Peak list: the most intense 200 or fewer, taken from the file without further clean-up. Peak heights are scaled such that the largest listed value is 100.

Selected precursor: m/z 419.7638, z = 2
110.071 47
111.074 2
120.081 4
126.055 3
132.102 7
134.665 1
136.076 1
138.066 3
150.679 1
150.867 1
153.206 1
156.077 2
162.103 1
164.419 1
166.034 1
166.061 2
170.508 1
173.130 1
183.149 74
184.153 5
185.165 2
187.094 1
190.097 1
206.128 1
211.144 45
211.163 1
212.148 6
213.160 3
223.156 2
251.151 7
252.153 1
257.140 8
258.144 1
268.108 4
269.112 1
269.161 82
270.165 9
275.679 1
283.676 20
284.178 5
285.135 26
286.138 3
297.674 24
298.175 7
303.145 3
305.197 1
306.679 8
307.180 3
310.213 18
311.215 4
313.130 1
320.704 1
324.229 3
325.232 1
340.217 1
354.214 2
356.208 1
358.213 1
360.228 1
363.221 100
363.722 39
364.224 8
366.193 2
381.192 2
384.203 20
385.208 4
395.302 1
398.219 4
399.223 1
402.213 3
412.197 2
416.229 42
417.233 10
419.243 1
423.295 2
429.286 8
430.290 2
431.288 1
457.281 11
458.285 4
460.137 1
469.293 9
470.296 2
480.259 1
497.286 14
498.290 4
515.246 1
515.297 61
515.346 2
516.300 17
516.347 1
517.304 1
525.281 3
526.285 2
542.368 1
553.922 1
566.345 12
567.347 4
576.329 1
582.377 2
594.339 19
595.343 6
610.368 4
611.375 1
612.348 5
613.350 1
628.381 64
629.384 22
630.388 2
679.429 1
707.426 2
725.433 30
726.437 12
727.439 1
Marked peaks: y1 +L = 132.10 | y2 +H = 269.16 | y3 +F = 416.23 | y4 +V = 515.30 | y5 +L = 628.38 | y6 +P = 725.43 | y6^2+ = 363.22 | b2 +LP = 211.14 | b3 +L = 324.23 | b4 +V = 423.30 | b6 +FH = 707.43 | b6^2+ = 354.21 | y2-H2O = 251.15 | y3-H2O = 398.22 | y4-H2O = 497.29 | a2 = 183.15 | a4 = 395.30 | a6 = 679.43 | internal-LV-CO = 185.17 | internal-LV = 213.16 | internal-FH-CO = 257.14 | internal-FH = 285.14 | internal-PLV = 310.21 | internal-LVF = 360.23 | internal-VFH = 384.20 | internal-PLVF = 457.28 | internal-PLVFH = 594.34 | immonium H = 110.07 | immonium F = 120.08 | immonium H isotope = 111.07 | a2 isotope = 184.15 | b2 isotope = 212.15 | y2-H2O isotope = 252.15 | internal-FH-CO isotope = 258.14 | y2 isotope = 270.17 | internal-FH isotope = 286.14 | internal-PLV isotope = 311.22 | b3 isotope = 325.23 | y6^2+ isotope = 363.72 | y6^2+ 2nd isotope = 364.22 | internal-VFH isotope = 385.21 | y3-H2O isotope = 399.22 | y3 isotope = 417.23 | internal-PLVF isotope = 458.29 | y4-H2O isotope = 498.29 | y4 isotope = 516.30 | y4 2nd isotope = 517.30 | internal-PLVFH isotope = 595.34 | y5 isotope = 629.38 | y5 2nd isotope = 630.39 | y6 isotope = 726.44 | y6 2nd isotope = 727.44
Best candidate: LPLVFHL (prob. 0.99)
Formula: C43H67N9O8
Explained intensity: 83%
Cleavages seen: 6 of 6
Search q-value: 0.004
Observed mass: 837.513 Da

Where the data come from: The protease here was trypsin. Setup: Orbitrap Exploris 480, HCD.